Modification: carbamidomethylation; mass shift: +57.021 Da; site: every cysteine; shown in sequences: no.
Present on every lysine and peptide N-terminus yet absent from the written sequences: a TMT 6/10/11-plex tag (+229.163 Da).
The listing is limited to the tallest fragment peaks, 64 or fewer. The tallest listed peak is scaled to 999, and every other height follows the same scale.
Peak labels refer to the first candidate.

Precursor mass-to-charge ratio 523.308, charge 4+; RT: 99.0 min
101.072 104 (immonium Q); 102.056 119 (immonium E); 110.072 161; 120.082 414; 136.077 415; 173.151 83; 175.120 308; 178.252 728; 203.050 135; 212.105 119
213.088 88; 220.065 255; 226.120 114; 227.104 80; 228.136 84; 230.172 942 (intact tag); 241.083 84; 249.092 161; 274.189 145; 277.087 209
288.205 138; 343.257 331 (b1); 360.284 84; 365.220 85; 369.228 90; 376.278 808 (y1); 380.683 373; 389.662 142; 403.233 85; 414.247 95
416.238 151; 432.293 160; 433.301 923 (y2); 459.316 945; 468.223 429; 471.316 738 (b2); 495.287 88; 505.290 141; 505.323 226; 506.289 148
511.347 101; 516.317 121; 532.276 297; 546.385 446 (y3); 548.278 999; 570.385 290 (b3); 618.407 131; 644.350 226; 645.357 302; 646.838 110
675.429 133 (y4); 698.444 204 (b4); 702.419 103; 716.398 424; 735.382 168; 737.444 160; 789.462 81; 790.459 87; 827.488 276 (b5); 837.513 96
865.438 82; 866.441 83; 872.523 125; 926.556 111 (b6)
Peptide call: IQVQEVQTM[Oxidation]LELGK
Posterior probability: 99%
Also possible: n/a
Modified residues: oxidation on M9; Elemental formula: C86[13C]8H162N20[15N]2O28S; Calculated monoisotopic mass: 2089.1859 Da; Matched intensity: 34%; Bond coverage: 10 of 13; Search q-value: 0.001; Protein match: Ribosomal protein L7AE family protein (Dhaf_0416, B8G1W0); Position in protein: 54-67; Precursor neutral mass: 2089.203 Da

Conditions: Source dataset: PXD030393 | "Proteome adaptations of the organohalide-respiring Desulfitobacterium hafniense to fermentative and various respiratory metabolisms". The sample analysed here came from Desulfitobacterium hafniense DCB-2. Sample conditions: strain: DCB-2; material: cells; extract: OFF-Gel peptide fraction; fraction: 02. Protein cleavage by trypsin. How were the spectra acquired? On Orbitrap Fusion Lumos, using HCD.